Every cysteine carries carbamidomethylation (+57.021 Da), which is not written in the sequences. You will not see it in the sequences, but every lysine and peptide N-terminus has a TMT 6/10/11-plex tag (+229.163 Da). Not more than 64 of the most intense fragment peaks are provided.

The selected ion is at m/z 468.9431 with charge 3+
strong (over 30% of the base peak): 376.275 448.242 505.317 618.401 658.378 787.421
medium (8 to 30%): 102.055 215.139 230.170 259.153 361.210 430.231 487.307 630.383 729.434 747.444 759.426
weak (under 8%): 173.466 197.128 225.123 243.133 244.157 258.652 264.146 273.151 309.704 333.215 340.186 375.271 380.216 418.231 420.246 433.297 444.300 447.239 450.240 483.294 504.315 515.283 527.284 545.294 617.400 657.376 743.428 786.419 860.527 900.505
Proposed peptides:
1. MSPLEIEK (prob. 99%)
Modified residues: only the fixed ones
Error: -1.8 ppm
Intensity explained: 89%
Bond coverage: 7 of 7
From protein: mitochondrial processing peptidase (CTHT_0055060, G0SBW8)
Organism: Chaetomium thermophilum
Annotated peaks:
ion	m/z
y2	505.32
b2	448.24
b5	787.42
y1	376.28
b4	658.38
y3	618.40
a4	630.38
y4	747.44
a5	759.43
b2-H2O	430.23
cleaved tag	230.17
y2-H2O	487.31
y4-H2O	729.43
b1	361.21
imm(E)	102.06
internal LE-CO	215.14
y2-H2O^2	244.16
a2	420.25
b3	545.29
a1	333.22
internal LE	243.13
b3-H2O	527.28
y3^2	309.70
b6	900.51
internal LE-H2O	225.12
y5	860.53
internal PLE	340.19

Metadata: In terms of species, the sample is from Thermochaetoides thermophila. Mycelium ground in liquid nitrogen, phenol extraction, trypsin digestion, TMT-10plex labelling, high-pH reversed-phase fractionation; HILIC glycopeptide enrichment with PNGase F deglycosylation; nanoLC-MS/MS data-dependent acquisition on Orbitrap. Sample details: strain: CGMCC 3.17990; material: mycelium; medium: CCM medium; time: 3 days growth; temperature: 30, 50 and 55 °C mixed in one TMT set; fraction: 1. Digestion: trypsin. Instrument = Q Exactive Plus; fragmentation = HCD.